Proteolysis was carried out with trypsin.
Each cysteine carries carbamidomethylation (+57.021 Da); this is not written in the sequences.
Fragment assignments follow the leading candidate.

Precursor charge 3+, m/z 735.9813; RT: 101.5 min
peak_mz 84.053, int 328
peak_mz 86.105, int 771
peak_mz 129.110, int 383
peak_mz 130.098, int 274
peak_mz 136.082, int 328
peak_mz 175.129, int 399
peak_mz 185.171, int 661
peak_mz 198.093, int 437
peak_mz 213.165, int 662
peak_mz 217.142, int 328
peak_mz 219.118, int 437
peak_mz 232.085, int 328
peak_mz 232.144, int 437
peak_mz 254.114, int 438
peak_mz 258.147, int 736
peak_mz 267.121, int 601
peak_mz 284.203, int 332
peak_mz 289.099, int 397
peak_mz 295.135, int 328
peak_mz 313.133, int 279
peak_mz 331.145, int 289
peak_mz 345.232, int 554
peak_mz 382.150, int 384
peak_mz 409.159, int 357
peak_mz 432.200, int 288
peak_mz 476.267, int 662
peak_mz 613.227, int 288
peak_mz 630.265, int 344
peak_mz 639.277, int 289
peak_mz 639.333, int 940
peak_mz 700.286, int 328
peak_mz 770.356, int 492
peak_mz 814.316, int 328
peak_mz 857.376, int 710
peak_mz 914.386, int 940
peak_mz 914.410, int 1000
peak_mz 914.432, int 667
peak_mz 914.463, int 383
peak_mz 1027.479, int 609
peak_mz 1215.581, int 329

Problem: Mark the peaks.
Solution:
232.144 → y2 +GR
345.232 → y3 +L
476.267 → y4 +M
639.333 → y5 +Y
770.356 → y6 +M
857.376 → y7 +S
914.432 → y8 +G
1027.479 → y9 +L
232.085 → b2 +AC
289.099 → b3 +G
630.265 → b6 +LNN
613.227 → b6-17
700.286 → b7-17
258.147 → internal-SLG
331.145 → internal-CGL
382.150 → internal-SMY
432.200 → internal-CASL

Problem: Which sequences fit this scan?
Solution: ACGLNNSSGCASLGSMYMLGR 99%

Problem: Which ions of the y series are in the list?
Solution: y2, y3, y4, y5, y6, y7, y8 and y9.

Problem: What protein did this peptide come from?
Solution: Beta-lactamase (hcpE, A5JG98, Helicobacter pylori), residues 124 to 144.

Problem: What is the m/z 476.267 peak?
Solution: m/z 476.267: y4, the last 4 residues (MLGR), charge 1+.